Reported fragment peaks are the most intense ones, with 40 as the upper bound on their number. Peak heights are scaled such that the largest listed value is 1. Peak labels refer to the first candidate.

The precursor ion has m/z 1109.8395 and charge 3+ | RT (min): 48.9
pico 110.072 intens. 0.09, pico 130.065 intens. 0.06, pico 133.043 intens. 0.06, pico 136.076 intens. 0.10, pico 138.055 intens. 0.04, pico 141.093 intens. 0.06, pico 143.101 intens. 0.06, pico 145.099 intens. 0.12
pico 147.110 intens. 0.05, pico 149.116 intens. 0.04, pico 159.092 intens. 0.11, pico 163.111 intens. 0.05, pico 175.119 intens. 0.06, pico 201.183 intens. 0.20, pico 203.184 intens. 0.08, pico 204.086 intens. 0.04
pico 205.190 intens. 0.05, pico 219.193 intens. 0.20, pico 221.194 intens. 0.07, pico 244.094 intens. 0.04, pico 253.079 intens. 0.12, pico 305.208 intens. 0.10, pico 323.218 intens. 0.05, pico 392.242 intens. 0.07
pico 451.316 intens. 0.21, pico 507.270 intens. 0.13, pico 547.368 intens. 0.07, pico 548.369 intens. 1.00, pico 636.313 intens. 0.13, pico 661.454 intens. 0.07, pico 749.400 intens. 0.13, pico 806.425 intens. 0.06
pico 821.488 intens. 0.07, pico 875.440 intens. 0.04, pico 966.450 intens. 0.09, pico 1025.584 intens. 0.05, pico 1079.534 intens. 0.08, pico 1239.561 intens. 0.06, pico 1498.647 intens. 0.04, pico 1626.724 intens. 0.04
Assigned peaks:
y1	451.32
y2	548.37
y3	661.45
y4	821.49
y6	1025.58
b1	392.24
b2	507.27
b3	636.31
b4	749.40
b5	806.43
b6	966.45
b7	1079.53
b8	1239.56
b11	1498.65
b12	1626.72
internal DQ	244.09
imm C(cam)	133.04
imm W	159.09
ID: [iTRAQ8plex]-SDEIGC[Carbamidomethyl]LC[Carbamidomethyl]GSDQWTC[Carbamidomethyl]NDGFC[Carbamidomethyl]IPK[iTRAQ8plex] - secure, 99%
Modified residues: an iTRAQ 8-plex tag on the N-terminus, carbamidomethylation on C6, carbamidomethylation on C8, carbamidomethylation on C15, carbamidomethylation on C20 and an iTRAQ 8-plex tag on K23
Chemical formula: C125[13C]14H215N37[15N]2O47S4
Backbone bonds with an ion: 15 of 22
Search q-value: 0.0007
Source protein: Putative low-density lipoprotein receptor-related protein 2-like (C7M84_024484, A0A3R7MI68)
Taxon: Penaeus vannamei
Precursor neutral mass: 3326.497 Da
Stretches of unproven order: G9-D11, W13-D17, G18-F19

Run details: The biological source of the sample is Penaeus vannamei. The sample: material: hepatopancreas; treatment: white spot syndrome virus infection; time: 12 h post infection. Digested with trypsin. Which instrument? Q Exactive HF.